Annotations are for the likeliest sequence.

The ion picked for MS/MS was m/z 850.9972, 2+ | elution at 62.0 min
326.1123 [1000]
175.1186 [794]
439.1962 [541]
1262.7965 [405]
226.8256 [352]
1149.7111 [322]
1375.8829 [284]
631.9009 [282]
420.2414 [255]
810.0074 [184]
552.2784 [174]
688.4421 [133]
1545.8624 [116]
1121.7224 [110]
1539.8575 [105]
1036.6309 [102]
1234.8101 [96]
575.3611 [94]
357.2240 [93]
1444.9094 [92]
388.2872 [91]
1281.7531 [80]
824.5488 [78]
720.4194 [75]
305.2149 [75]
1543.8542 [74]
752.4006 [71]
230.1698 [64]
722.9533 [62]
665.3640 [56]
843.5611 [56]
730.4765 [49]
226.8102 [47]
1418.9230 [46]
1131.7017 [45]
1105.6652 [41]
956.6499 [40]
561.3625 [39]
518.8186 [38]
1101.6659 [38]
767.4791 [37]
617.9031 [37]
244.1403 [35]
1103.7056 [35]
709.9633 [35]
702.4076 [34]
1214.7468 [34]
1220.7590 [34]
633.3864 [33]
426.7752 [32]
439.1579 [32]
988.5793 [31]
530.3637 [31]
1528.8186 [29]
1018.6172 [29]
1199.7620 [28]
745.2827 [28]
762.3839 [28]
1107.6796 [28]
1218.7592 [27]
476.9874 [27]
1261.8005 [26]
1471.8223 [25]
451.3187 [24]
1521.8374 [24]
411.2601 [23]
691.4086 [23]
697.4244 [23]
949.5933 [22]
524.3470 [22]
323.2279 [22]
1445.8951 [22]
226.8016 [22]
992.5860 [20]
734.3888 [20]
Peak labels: y1 = 175.12, y2 = 326.11, y3 = 439.20, y4 = 552.28, y5 = 665.36, y6 = 752.40, y8 = 1281.75, b1 = 420.24, b3 = 949.59, b4 = 1036.63, b4++ = 518.82, b5 = 1149.71, b5++ = 575.36, b6 = 1262.80, b6++ = 631.90, b7 = 1375.88, b7++ = 688.44, y6-H2O = 734.39, b4-H2O = 1018.62, b5-H2O = 1131.70, a2 = 824.55, a5 = 1121.72, int PSLI = 411.26, int PSLII = 524.35, int K[TMTpro]P = 530.36, int K[TMTpro]PSL = 730.48, intact tag = 305.21
Best hit: [TMTpro]-DK[TMTpro]PSLIIC[Trioxidation]R 90%
Elemental formula: C61[13C]14H131N15[15N]4O22S; Share of listed intensity explained: 67%; Neutral mass: 1699.980 Da

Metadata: The sample was digested using trypsin. MS instrument: Orbitrap Fusion Lumos.